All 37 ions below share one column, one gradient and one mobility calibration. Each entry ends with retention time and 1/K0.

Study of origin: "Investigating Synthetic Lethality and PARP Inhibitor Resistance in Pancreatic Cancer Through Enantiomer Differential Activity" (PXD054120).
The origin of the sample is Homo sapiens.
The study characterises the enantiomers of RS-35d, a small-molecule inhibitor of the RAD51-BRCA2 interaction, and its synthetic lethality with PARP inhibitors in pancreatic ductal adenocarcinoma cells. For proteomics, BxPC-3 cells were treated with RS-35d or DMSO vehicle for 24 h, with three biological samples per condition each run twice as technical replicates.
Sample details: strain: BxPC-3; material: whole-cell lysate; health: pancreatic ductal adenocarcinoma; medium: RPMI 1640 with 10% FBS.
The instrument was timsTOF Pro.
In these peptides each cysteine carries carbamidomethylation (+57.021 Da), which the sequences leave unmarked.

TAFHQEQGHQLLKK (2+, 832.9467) RT 13.8 min; 1/K0 = 1.099
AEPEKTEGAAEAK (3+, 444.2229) RT 7.8 min; 1/K0 = 0.764
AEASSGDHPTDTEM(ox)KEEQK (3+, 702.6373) RT 7.7 min; 1/K0 = 0.869
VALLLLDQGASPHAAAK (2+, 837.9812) RT 34.6 min; 1/K0 = 1.157
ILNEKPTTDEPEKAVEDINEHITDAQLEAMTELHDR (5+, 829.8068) RT 44.7 min; 1/K0 = 1.057
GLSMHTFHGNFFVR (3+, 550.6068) RT 32.6 min; 1/K0 = 0.848
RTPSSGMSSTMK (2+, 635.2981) RT 12.5 min; 1/K0 = 0.930
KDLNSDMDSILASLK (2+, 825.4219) RT 44.9 min; 1/K0 = 1.100
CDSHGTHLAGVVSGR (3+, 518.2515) RT 15.9 min; 1/K0 = 0.822
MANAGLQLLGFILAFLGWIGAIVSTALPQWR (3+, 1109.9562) RT 59.3 min; 1/K0 = 1.308
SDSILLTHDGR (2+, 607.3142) RT 21.3 min; 1/K0 = 0.945
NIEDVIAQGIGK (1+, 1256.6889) RT 40.4 min; 1/K0 = 1.160
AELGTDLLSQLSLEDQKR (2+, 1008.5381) RT 43.8 min; 1/K0 = 1.262
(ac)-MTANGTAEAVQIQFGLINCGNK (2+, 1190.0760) RT 58.8 min; 1/K0 = 1.381
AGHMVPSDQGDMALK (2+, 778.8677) RT 22.7 min; 1/K0 = 1.027
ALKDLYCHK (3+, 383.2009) RT 16.3 min; 1/K0 = 0.716
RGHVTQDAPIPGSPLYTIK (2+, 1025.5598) RT 29.4 min; 1/K0 = 1.182
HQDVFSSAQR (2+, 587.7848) RT 15.2 min; 1/K0 = 0.891
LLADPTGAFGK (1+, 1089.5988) RT 32.9 min; 1/K0 = 1.282
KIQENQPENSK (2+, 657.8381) RT 7.4 min; 1/K0 = 0.937
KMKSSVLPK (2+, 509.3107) RT 10.9 min; 1/K0 = 0.878
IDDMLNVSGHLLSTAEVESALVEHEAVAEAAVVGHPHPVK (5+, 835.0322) RT 55.8 min; 1/K0 = 1.081
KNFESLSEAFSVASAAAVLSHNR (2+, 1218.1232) RT 44.8 min; 1/K0 = 1.385
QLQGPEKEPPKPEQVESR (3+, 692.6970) RT 18.1 min; 1/K0 = 0.888
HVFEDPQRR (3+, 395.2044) RT 12.4 min; 1/K0 = 0.722
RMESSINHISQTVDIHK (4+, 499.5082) RT 22.4 min; 1/K0 = 0.782
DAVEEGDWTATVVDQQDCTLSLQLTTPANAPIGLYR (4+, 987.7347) RT 58.8 min; 1/K0 = 1.114
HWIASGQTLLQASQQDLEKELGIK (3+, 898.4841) RT 49.0 min; 1/K0 = 1.112
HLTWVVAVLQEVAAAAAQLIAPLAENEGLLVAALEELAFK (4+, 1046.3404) RT 59.1 min; 1/K0 = 1.256
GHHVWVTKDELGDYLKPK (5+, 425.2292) RT 28.2 min; 1/K0 = 0.790
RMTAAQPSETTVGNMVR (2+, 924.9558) RT 24.3 min; 1/K0 = 1.117
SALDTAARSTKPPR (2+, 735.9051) RT 16.5 min; 1/K0 = 1.039
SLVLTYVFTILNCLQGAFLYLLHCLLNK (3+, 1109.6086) RT 58.9 min; 1/K0 = 1.298
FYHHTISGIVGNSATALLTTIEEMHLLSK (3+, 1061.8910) RT 56.5 min; 1/K0 = 1.234
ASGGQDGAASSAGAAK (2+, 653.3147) RT 7.7 min; 1/K0 = 0.933
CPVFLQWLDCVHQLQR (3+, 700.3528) RT 52.0 min; 1/K0 = 0.947
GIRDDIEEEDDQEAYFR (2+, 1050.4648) RT 33.3 min; 1/K0 = 1.180